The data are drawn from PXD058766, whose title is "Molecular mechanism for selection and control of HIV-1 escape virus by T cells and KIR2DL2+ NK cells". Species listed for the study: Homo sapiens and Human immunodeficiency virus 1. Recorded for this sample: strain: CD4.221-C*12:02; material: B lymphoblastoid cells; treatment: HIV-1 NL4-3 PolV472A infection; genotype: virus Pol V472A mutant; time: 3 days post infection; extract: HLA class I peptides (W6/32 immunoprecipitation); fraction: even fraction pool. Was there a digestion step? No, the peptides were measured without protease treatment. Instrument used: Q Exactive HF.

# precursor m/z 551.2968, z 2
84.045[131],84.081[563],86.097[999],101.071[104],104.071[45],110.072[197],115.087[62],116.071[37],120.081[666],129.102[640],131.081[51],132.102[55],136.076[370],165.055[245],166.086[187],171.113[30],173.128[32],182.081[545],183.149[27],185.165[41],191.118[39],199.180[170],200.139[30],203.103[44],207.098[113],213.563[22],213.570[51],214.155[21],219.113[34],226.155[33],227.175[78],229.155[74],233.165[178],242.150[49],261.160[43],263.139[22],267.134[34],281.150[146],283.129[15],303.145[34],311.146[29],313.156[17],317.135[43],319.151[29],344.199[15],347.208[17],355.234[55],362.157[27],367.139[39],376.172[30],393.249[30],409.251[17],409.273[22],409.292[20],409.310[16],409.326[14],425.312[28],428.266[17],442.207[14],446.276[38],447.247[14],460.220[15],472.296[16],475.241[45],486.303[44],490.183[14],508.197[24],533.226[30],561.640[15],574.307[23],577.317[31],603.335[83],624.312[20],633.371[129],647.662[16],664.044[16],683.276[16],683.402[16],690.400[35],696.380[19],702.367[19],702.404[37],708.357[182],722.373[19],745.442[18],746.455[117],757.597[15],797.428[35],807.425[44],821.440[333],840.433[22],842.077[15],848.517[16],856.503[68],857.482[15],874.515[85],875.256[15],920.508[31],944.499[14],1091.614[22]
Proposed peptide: FAKVMMLVY - 99%
Modified residues: none | Elemental formula: C53H84N10O11S2 | Theoretical neutral mass: 1100.5762 Da | Error: +2.5 ppm | Matched intensity: 49% | Backbone bonds with an ion: 7 of 8 | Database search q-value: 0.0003 | Protein: Telomere-associated protein RIF1 (RIF1, Q5UIP0) | Measured neutral mass: 1100.579 Da | Stretches of unproven order: F1-A2
Marked peaks:
immonium L/I	86.097
immonium F	120.081
immonium K-NH3	84.081
y1+	182.081
immonium Y	136.076
b7+	821.440
b6+	708.357
y2+	281.150
int. VMML	475.241
a2+	191.118
b4+	446.276
b2+	219.113
b5+	577.317
b8+	920.508
int. MML	376.172
int. AK	200.139
int. VMM	362.157
y2-H2O+	263.139
b3+	347.208
b4-H2O+	428.266
int. MLV	344.199